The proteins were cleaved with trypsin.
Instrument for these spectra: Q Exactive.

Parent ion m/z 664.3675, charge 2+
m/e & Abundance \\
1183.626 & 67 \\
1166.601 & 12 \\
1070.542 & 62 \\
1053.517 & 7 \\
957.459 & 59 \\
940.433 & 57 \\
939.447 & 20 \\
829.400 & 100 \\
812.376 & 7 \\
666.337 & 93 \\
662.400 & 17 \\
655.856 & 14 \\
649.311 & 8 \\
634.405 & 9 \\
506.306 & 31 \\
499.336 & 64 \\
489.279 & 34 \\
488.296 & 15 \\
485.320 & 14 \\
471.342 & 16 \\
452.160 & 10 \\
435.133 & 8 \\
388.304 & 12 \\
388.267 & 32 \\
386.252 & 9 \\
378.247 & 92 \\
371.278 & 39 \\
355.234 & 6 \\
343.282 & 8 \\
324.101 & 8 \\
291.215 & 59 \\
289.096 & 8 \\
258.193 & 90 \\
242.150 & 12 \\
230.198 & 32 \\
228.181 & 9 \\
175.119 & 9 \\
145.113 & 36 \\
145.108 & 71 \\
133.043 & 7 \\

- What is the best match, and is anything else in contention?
  [iTRAQ4plex]-LIQYC[Carbamidomethyl]QSK[iTRAQ4plex]
ID confidence: 99%

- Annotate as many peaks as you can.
  imm. C(cam)	133.043
whole tag	145.108
a1	230.198
internal-IQ	242.150
b1	258.193
internal-C[Carbamidomethyl]Q	289.096
y1	291.215
internal-YC[Carbamidomethyl]	324.101
a2	343.282
b2	371.278
y2	378.247
internal-QYC[Carbamidomethyl]	452.160
a3	471.342
y3-18	488.296
y3-17	489.279
b3	499.336
y3	506.306
a4	634.405
y4-17	649.311
precursor-17^2	655.856
b4	662.400
y4	666.337
y5-17	812.376
y5	829.400
y6-18	939.447
y6-17	940.433
y6	957.459
y7-17	1053.517
y7	1070.542

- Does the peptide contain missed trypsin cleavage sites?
  Zero missed sites.

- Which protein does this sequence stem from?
  Aldo-keto reductase family 1 member B7 (Akr1b7, P21300), residues 196 to 203.